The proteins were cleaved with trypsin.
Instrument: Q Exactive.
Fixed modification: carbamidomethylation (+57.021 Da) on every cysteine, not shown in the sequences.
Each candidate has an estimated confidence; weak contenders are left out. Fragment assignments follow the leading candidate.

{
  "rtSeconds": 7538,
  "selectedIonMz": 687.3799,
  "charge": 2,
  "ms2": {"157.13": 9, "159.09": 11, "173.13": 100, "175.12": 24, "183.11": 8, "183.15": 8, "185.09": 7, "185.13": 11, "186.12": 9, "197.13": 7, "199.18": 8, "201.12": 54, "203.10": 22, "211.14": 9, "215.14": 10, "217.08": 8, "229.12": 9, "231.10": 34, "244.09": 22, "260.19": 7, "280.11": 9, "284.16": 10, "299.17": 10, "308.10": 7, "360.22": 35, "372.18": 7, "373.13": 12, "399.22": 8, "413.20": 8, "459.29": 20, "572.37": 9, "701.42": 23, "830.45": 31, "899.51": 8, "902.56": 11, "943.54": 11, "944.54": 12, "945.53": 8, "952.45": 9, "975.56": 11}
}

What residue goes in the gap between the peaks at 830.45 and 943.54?
Gap of 113.09 observed, consistent with residue mass 113.08 for leucine or isoleucine (L/I).

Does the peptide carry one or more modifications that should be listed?
No, none to report.

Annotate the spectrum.
y3 +NVK (360.22), y4 +V (459.29), y5 +L (572.37), y6 +E (701.42), y7 +E (830.45), y8 +L (943.54), b2 +SL (201.12), b2-H2O (183.11), b3-H2O (284.16), b4-H2O (413.20), a2 (173.13), internal LT-H2O (197.13), internal TE-CO (203.10), internal LT (215.14), internal TE (231.10), internal ELE (372.18), y8 M+1 (944.54)

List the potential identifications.
1) SLTELEELVNVK (prob. 99%)

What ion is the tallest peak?
For m/z 173.13, the assignment is a2: the first 2 residues (SL), charge 1+, minus CO.

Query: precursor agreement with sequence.
The expected m/z is 687.3798, making the error +0.2 ppm.